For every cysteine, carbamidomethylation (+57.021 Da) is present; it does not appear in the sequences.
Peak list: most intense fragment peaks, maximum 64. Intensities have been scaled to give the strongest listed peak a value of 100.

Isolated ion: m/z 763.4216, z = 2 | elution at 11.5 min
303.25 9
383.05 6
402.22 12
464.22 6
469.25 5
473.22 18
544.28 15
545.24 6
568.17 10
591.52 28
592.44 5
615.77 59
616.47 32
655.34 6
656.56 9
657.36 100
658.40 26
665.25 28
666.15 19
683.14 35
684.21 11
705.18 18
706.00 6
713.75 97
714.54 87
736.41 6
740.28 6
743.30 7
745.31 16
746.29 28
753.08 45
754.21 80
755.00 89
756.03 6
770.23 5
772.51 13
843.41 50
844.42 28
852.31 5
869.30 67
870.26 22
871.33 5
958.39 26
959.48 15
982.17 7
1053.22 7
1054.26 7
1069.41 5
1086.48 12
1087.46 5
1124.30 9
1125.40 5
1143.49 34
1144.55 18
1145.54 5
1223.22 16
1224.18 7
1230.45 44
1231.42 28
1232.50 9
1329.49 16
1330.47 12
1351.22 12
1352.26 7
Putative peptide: VPVSGQDADLAAVKR
Match confidence: 99%
Mods: none
Molecular formula: C65H112N20O22
Matched intensity: 58%
Bond coverage: 13 of 14
Peak annotations: 303.25 y2+; 383.05 b4+; 402.22 y3+; 473.22 y4+; 544.28 y5+; 545.24 y5+ M+1; 568.17 b6+; 615.77 y12++; 657.36 y6+; 658.40 y6+ M+1; 665.25 b7-H2O+ or y13++; 683.14 b7+; 684.21 b7+ M+1; 713.75 y14++; 772.51 y7+; 843.41 y8+; 844.42 y8+ M+1; 852.31 b9-NH3+; 869.30 b9+; 870.26 b9+ M+1; 958.39 y9+; 959.48 y9+ M+1; 1069.41 y10-NH3+; 1086.48 y10+; 1087.46 y10+ M+1; 1124.30 b12+; 1143.49 y11+; 1144.55 y11+ M+1; 1230.45 y12+; 1231.42 y12+ M+1; 1329.49 y13+; 1330.47 y13+ M+1

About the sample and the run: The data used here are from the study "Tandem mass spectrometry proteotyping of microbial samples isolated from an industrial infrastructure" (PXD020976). Protein digestion was performed with trypsin. Data were collected on LTQ Orbitrap. The fragment scans are low resolution (about ±0.5 m/z).